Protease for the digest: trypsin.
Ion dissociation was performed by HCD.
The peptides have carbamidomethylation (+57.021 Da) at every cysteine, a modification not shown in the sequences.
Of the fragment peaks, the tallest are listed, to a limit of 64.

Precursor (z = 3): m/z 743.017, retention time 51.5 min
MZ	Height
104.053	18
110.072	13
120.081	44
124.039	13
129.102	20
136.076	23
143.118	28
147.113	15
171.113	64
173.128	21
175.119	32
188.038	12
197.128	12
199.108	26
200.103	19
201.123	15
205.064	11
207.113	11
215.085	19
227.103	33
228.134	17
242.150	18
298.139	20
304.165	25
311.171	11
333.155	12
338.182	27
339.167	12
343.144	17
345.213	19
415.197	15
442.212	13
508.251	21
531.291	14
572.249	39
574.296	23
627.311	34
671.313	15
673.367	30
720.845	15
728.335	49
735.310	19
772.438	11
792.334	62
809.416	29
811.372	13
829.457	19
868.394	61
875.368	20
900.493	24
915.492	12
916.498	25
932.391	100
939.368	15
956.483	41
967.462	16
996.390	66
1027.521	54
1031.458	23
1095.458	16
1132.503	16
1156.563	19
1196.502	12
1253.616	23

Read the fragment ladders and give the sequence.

The 3+ precursor ion, m/z 743.017, has neutral mass 2226.029 Da.

Reading the y ions from the C-terminus, with water plus a proton (19.018) as the start:
y1 175.119: +156.101 = R
y2 338.182: +163.063 = Y
y4 572.249: +234.067 = tentatively M(+15.99) + S, order unknown
y5 735.310: +163.061 = Y
y6 792.334: +57.024 = G
y7 939.368: +147.034 = M(+15.99)
y8 996.390: +57.022 = G
y9 1095.458: +99.068 = V
y10 1196.502: +101.044 = T
Last y ion to MH+: 1030.53 = a gap (residues unknown)

Series: b; read from: N-terminus; start: a proton (1.007):
b2 171.113: +170.106 = tentatively A + V, or G + L/I, order unknown
b3 242.150: +71.037 = A
b 574.296: +332.146 = a gap (residues unknown)
b 673.367: +99.071 = V
b 772.438: +99.071 = V
b 829.457: +57.019 = G
b 900.493: +71.036 = A

Between the cleavages of b 900.493 and y 1196.502, by the precursor mass: 131.05 = M

What the steps support is <170.106>A<332.146>VVGAMTVGM[+15.9949]GY<234.067>YR; they leave the rest open.

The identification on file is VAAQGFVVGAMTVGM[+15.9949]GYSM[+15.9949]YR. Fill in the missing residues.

170.106: VA, 170.106 by calculation
332.146: QGF, 332.148 by calculation
234.067: SM[+15.9949], 234.067 by calculation
Peptide mass: 2226.027 Da (calculated).

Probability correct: 0.99
Matched peaks: 175.12 (y1), 338.18 (y2), 572.25 (y4), 735.31 (y5), 792.33 (y6), 939.37 (y7), 996.39 (y8), 1095.46 (y9), 1196.50 (y10), 171.11 (b2), 242.15 (b3), 574.30 (b6), 673.37 (b7), 772.44 (b8), 829.46 (b9), 900.49 (b10), 508.25 (y4-CH4SO), 671.31 (y5-CH4SO), 728.34 (y6-CH4SO), 875.37 (y7-CH4SO), 932.39 (y8-CH4SO), 1031.46 (y9-CH4SO), 1132.50 (y10-CH4SO), 143.12 (a2), 228.13 (internal VGA), 304.17 (internal GFV), 333.16 (internal QGF), 104.05 (immonium M), 120.08 (immonium F), 136.08 (immonium Y)